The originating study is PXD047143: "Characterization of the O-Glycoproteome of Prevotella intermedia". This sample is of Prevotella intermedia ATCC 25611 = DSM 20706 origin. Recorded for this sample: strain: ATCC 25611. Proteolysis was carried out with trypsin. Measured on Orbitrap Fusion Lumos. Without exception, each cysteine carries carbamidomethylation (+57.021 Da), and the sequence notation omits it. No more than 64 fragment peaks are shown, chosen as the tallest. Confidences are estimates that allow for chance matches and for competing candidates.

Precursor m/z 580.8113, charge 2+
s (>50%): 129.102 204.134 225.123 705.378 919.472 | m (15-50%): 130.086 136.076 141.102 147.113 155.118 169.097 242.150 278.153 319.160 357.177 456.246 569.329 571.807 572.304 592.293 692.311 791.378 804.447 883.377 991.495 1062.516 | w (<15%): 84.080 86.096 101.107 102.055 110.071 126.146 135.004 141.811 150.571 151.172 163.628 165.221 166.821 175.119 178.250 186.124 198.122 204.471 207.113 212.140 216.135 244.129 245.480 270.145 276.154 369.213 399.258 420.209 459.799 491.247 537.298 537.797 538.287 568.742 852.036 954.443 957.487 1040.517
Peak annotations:
m/z 84.080: immonium K-NH3
m/z 86.096: immonium L/I
m/z 101.107: immonium K
m/z 129.102: y1-H2O
m/z 130.086: y1-NH3
m/z 147.113: y1
m/z 186.124: y2-H2O
m/z 204.134: y2
m/z 216.135: int(KD-CO)
m/z 225.123: b2-NH3
m/z 242.150: b2
m/z 244.129: int(KD)
m/z 319.160: y3
m/z 357.177: b3
m/z 420.209: y4
m/z 456.246: b4
m/z 491.247: y5
m/z 569.329: b5
m/z 571.807: parent-H2O++
m/z 572.304: parent-NH3++
m/z 592.293: y6
m/z 705.378: y7
m/z 804.447: y8
m/z 919.472: y9
m/z 957.487: b9
Best match: (+26)-SKDVITATDGK
Confidence: 0.85
Calculated monoisotopic mass: 1159.6085 Da; Mass error: -0.4 ppm; Backbone bonds with an ion: 9 of 10; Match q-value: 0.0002